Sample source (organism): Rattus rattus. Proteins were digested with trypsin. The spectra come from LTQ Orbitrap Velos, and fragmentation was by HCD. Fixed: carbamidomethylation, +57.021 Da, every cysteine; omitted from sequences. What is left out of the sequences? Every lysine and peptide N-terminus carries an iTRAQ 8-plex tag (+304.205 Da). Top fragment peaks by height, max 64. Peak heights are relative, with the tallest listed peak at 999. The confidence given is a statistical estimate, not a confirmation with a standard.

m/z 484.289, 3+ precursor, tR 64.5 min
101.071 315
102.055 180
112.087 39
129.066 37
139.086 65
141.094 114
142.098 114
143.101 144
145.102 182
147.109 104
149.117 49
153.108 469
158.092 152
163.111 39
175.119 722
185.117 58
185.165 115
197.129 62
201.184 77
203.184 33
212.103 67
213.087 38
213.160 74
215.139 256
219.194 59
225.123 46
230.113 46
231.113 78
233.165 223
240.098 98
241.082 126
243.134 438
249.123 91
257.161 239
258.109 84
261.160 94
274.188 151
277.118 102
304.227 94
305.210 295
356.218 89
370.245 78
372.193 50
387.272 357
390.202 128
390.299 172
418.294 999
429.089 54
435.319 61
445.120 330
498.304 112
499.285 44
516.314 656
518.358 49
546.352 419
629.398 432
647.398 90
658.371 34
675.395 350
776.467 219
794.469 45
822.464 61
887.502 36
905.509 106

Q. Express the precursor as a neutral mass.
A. Subtract 1.00728 from the m/z and multiply the result by 3: 1449.845 Da.

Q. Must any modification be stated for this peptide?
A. No, none to report.

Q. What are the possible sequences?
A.
* IQEFIELVR 99%

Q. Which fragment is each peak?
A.
175.119  y1
274.188  y2
387.272  y3
516.314  y4
629.398  y5
776.467  y6
905.509  y7
418.294  b1
546.352  b2
675.395  b3
822.464  b4
158.092  y1-NH3
257.161  y2-NH3
370.245  y3-NH3
498.304  y4-H2O
499.285  y4-NH3
887.502  y7-H2O
658.371  b3-NH3
390.299  a1
518.358  a2
647.398  a3
794.469  a4
185.165  internal-LV-CO
213.160  internal-LV
215.139  internal-IE-CO
225.123  internal-IE-H2O
230.113  internal-QE-CO
233.165  internal-FI-CO
240.098  internal-QE-H2O
243.134  internal-IE
249.123  internal-EF-CO
258.109  internal-QE
261.160  internal-FI
277.118  internal-EF
356.218  internal-IEL
372.193  internal-EFI-H2O
390.202  internal-EFI
101.071  imm(Q)
102.055  imm(E)
112.087  imm(R-NH3)
305.210  whole tag

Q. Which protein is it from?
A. E3 ubiquitin-protein transferase MAEA (Maea, Q5RKJ1, Rattus norvegicus), residues 202 to 210.

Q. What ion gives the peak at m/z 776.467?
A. The ion y6 gives the peak at m/z 776.467; it corresponds to the last 6 residues (FIELVR), charge 1+.

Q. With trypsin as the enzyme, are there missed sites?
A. Count: 0.

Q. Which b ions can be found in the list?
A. b1, b2, b3 and b4.